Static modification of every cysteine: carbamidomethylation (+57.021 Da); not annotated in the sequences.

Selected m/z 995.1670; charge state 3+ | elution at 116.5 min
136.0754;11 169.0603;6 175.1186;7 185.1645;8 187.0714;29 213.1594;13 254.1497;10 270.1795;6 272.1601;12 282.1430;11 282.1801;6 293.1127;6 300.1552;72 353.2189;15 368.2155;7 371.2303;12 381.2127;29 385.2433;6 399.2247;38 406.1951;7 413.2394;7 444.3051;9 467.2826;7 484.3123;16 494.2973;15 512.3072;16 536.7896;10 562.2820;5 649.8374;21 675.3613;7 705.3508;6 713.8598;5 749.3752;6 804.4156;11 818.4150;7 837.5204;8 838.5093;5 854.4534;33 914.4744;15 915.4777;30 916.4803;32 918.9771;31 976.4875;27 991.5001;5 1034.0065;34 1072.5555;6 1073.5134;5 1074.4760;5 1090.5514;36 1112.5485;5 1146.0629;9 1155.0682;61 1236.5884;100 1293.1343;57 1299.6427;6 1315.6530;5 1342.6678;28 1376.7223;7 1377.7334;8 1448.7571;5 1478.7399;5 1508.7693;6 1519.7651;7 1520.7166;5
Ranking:
- EGIVLYELDDEPLAQPEPLSSEDRLR, probability 99%
Formula: C130H207N33O47 | Theoretical neutral mass: 2982.4822 Da | Precursor mass error: -1.0 ppm | Explained intensity: 78% | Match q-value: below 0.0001 | Protein's organism: Rhizobium johnstonii | Measured neutral mass: 2982.479 Da | Order taken from the database: E1-G2, P12-L13, P16-E17, P18-D23, R24-L25
Peaks accounted for: 1236.5884 = y21 2+ | 300.1552 = b3 | 1155.0682 = y20 2+ | 1293.1343 = y22 2+ | 399.2247 = b4 | 1090.5514 = y19 2+ | 1034.0065 = y18 2+ | 854.4534 = y15 2+ | 918.9771 = y16 2+ | 187.0714 = b2 | 381.2127 = b4-H2O | 1342.6678 = y23 2+ | 976.4875 = y17 2+ | 649.8374 = y11 2+ | 484.3123 = a5 | 512.3072 = b5 | 494.2973 = b5-H2O | 213.1594 = internal IV | 371.2303 = a4 | 272.1601 = a3 | 136.0754 = immonium Y | 804.4156 = b7 | 282.1430 = b3-H2O | 536.7896 = y9 2+ | 444.3051 = y3 | 1146.0629 = y20-H2O 2+ | 185.1645 = internal IV-CO | 175.1186 = y1 | 406.1951 = internal LYE | 675.3613 = b6 | 705.3508 = y12-NH3 2+ | 1072.5555 = y9 | 270.1795 = internal GIV | 282.1801 = internal PLA | 293.1127 = internal YE | 749.3752 = y13 2+ | 169.0603 = b2-H2O | 713.8598 = y12 2+

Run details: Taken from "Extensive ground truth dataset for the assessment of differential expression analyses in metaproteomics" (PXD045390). Digestion: trypsin. The spectra come from Orbitrap Exploris 480, and fragmentation was by HCD.